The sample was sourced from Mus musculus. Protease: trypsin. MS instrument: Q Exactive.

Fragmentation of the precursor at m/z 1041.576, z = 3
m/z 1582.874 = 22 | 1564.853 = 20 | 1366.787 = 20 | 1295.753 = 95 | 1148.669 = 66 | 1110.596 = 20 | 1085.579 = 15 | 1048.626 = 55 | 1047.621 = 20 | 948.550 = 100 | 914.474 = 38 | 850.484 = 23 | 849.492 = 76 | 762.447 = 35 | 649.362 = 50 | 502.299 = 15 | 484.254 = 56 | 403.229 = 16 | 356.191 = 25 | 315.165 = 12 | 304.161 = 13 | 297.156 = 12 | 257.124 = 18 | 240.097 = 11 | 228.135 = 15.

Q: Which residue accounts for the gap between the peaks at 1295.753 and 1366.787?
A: The separation is 71.034, consistent with alanine (A) at residue mass 71.037.

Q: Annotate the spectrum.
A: 304.161: y2 | 403.229: y3 | 502.299: y4 | 649.362: y5 | 762.447: y6 | 849.492: y7 | 948.550: y8 | 1047.621: y9 | 1148.669: y10 | 1295.753: y11 | 1366.787: y12 | 228.135: b3 | 356.191: b4 | 484.254: b5 | 914.474: b9 | 1564.853: y14-NH3 | 1110.596: b11-H2O | 257.124: int QQ | 297.156: int VNT-H2O | 315.165: int VNT

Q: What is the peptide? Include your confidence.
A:
- AGVQQPVYATIGSGIVNTAFTVVSLFVVER, 99%

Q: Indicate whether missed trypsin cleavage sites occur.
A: None.